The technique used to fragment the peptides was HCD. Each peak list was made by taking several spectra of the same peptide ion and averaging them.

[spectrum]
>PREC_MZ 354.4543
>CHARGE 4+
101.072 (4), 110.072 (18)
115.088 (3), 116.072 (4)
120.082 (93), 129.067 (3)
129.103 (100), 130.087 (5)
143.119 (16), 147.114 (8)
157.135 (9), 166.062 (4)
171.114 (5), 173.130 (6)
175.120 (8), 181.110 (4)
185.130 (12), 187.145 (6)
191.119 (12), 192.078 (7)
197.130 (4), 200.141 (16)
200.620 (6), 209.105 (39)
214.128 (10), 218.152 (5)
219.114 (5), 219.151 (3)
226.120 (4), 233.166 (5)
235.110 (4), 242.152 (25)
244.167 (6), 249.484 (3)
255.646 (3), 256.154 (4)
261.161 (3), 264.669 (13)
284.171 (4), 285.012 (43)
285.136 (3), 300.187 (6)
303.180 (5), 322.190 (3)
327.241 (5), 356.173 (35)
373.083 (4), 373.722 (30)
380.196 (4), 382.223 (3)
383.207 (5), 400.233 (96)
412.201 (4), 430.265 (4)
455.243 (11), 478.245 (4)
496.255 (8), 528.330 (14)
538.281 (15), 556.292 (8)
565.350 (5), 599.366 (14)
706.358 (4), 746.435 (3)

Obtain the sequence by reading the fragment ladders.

At charge 4+, a precursor m/z of 354.4543 gives a neutral mass of 1413.788 Da.

For the y series, read from the C-terminus and start from water plus a proton (19.018):
y1 175.120: +156.102 = R
y? 303.180: +128.060 = possibly Q, or A + G (order not shown)
y? 400.233: +97.053 = P
y? 528.330: +128.097 = K
y? 599.366: +71.036 = A
y? 746.435: +147.069 = F
Remaining mass between the last y ion and MH+: 668.36 = a stretch that the mass alone does not identify

b series, read from the N-terminus, starting from a proton (1.007):
b2 209.105: +208.098 = possibly A + H (order not shown)
b3 356.173: +147.068 = F
b4 455.243: +99.070 = V
b5 556.292: +101.049 = T

Given the precursor mass, the b ion at 556.292 and the y ion at 746.435 break bonds that are 113.08 apart: L/I

Combined: [208.098]FVTLFAKP[128.060]R. These steps give only the mass of each gap. L stands for leucine or isoleucine, which have the same mass.

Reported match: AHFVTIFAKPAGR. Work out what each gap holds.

208.098 = AH (calculated 208.096)
128.060 = AG (calculated 128.059)
The whole peptide comes to 1413.788 Da, against 1413.788 measured.

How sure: near certain
Fragment annotation:
400.233  y4
120.082  Imm-F
209.105  b2
356.173  b3
373.722  y7^2+
110.072  Imm-H
200.141  internal AK
538.281  b5-18
528.330  y5
599.366  y6
264.669  y5^2+
191.119  internal FA-28
455.243  b4
214.128  y2-18
175.120  y1
556.292  b5
200.620  y4^2+
300.187  y6^2+
233.166  internal IF-28
383.207  y4-17
303.180  y3
219.114  internal FA
226.120  internal PAG
256.154  y5-17^2+
101.072  internal AG-28
181.110  a2
430.265  y8^2+
382.223  y4-18
746.435  y7
261.161  internal IF
285.136  internal HF
129.067  internal AG
249.484  y7^3+